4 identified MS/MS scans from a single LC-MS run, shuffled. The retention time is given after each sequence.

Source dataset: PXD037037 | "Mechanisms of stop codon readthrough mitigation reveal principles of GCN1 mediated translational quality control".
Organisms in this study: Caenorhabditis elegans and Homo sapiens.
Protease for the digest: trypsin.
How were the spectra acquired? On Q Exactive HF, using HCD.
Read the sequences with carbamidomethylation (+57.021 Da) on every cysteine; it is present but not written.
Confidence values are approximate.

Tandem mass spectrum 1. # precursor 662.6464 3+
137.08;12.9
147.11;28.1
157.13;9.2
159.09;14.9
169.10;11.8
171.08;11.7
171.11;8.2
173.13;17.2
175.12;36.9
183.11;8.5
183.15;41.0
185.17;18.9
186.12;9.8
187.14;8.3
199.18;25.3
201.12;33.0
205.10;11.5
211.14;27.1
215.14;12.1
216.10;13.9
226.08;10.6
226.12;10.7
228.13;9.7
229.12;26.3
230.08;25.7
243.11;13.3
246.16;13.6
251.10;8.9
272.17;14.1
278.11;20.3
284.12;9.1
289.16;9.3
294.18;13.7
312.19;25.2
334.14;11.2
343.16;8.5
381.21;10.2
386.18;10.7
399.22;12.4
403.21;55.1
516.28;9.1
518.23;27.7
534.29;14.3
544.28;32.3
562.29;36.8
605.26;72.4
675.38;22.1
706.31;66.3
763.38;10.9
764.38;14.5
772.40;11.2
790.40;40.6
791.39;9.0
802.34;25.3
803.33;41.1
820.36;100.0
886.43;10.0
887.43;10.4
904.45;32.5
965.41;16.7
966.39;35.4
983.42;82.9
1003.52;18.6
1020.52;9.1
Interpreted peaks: 175.12 = y1; 183.15 = a2; 187.14 = int. LT-CO; 201.12 = int. ID-CO; 211.14 = b2; 215.14 = int. LT; 216.10 = int. NT; 229.12 = int. ID; 230.08 = int. DN; 251.10 = y4-NH3++; 278.11 = int. YN; 289.16 = y2; 294.18 = b3-H2O; 312.19 = b3; 343.16 = int. IDN; 381.21 = b4-H2O; 386.18 = y3-NH3; 399.22 = b4; 403.21 = y3; 518.23 = y4; 534.29 = a5; 544.28 = b5-H2O; 562.29 = b5; 605.26 = y5; 675.38 = b6; 706.31 = y6; 772.40 = b7-H2O; 790.40 = b7; 802.34 = y7-H2O; 803.33 = y7-NH3; 820.36 = y7; 886.43 = b8-H2O; 887.43 = b8-NH3; 904.45 = b8; 965.41 = y8-H2O; 966.39 = y8-NH3; 983.42 = y8; 1003.52 = b9
Peptide matches: {"PLTSYIDNVYNTSDNNR": "99%"}
RT: 111.2 min

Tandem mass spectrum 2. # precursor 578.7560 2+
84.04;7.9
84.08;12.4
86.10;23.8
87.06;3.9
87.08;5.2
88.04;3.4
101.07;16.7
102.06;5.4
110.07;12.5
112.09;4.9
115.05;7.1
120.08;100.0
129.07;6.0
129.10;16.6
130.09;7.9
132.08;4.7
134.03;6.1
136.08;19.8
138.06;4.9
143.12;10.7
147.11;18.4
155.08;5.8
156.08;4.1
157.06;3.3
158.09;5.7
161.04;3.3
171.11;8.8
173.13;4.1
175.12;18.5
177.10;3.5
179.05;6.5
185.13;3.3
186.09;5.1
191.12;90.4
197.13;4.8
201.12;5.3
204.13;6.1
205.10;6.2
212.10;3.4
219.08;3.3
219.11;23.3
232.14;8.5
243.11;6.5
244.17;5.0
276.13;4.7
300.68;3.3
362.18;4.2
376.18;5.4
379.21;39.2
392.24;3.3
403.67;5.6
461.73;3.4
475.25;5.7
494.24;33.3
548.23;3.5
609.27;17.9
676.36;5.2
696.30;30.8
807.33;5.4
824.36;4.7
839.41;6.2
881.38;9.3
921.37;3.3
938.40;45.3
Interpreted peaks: 84.04 = Q-NH3 immonium; 87.06 = int. GG-CO; 88.04 = D immonium; 101.07 = Q immonium; 112.09 = R-NH3 immonium; 115.05 = int. GG; 120.08 = F immonium; 158.09 = y1-NH3; 175.12 = y1; 177.10 = int. FG-CO; 186.09 = int. GQ; 191.12 = a2; 205.10 = int. FG; 219.11 = b2; 232.14 = y2; 243.11 = int. GGQ; 276.13 = b3; 362.18 = y3-NH3; 379.21 = y3; 403.67 = y7-H2O++; 494.24 = y4; 609.27 = y5; 696.30 = y6; 807.33 = y7-NH3; 824.36 = y7; 881.38 = y8; 921.37 = y9-NH3; 938.40 = y9
Peptide matches: {"AFGGQSN[Deamidated]DFGR": "99%"}
RT: 50.7 min

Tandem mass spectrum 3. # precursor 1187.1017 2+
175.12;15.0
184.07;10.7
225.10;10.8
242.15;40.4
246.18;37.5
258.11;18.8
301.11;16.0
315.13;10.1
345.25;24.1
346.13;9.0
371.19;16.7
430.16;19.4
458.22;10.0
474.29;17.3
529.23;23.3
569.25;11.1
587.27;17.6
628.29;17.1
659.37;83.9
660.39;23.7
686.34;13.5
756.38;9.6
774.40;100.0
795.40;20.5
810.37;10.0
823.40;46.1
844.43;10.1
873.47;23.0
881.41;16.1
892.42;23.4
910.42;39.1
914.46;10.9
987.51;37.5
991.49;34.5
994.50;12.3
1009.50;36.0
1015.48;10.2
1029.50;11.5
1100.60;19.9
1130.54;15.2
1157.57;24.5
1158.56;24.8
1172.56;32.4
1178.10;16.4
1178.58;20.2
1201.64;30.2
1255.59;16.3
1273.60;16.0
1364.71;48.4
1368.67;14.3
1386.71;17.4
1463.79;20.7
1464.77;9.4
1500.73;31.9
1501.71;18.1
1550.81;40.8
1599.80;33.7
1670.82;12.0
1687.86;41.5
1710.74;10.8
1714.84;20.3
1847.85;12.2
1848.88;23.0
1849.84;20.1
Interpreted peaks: 225.10 = int. HS; 242.15 = b2; 246.18 = y2; 258.11 = int. QE; 301.11 = int. N[Deamidated]GQ; 315.13 = int. GQE; 345.25 = y3; 346.13 = int. ESE; 371.19 = b3; 430.16 = int. N[Deamidated]GQE; 458.22 = b4; 474.29 = y4; 569.25 = b5-H2O; 587.27 = b5; 628.29 = b11-H2O++; 659.37 = y6; 686.34 = b6; 756.38 = y7-H2O; 774.40 = y7; 795.40 = a7; 823.40 = b7; 844.43 = y15++; 873.47 = y8; 892.42 = b8-H2O; 910.42 = b8; 987.51 = y9; 991.49 = b9-H2O; 1009.50 = b9; 1100.60 = y10; 1172.56 = b10; 1178.10 = p-H2O++; 1178.58 = p-NH3++; 1201.64 = y11; 1255.59 = b11-H2O; 1273.60 = b11; 1364.71 = y12; 1368.67 = b12-H2O; 1386.71 = b12; 1463.79 = y13; 1500.73 = b13; 1550.81 = y14; 1599.80 = b14; 1670.82 = y15-NH3; 1687.86 = y15; 1714.84 = b15
Peptide matches: {"LQESEVHSVYTLNVN[Deamidated]GQEVVK": "99%"}
RT: 103.9 min

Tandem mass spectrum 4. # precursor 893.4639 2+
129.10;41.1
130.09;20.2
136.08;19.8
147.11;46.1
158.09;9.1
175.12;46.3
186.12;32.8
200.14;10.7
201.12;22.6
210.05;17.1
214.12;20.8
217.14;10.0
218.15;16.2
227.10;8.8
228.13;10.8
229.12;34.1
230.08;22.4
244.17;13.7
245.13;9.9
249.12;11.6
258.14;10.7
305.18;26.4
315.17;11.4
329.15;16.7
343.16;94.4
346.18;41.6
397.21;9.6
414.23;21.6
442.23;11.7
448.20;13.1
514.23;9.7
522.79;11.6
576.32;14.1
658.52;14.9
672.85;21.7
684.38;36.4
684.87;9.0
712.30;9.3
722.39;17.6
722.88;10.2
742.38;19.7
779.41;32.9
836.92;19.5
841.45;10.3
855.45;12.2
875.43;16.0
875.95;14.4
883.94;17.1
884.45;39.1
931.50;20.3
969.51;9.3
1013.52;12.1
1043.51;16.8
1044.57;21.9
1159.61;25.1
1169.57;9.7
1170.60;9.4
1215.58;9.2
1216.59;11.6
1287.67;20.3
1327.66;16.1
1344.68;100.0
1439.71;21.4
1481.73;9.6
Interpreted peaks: 129.10 = y1-H2O; 130.09 = y1-NH3; 147.11 = y1; 186.12 = int. NV-CO; 200.14 = y2-H2O; 201.12 = a2; 214.12 = int. NV; 218.15 = y2; 228.13 = int. IN; 229.12 = b2; 230.08 = int. N[Deamidated]N; 305.18 = y3; 315.17 = a3; 343.16 = b3; 414.23 = a4; 442.23 = b4; 522.79 = y9++; 672.85 = y12++; 722.39 = y13++; 779.41 = y14++; 836.92 = y15++; 884.45 = p-H2O++; 931.50 = y8; 1044.57 = y9; 1159.61 = y10; 1287.67 = y11; 1327.66 = y12-NH3; 1344.68 = y12; 1481.73 = b13
Peptide matches: {"IN[Deamidated]NVGQDINNRLESAK": "90%", "INN[Deamidated]VGQDINNRLESAK": "5%"}
Same sequence; the site is what is uncertain.
RT: 79.3 min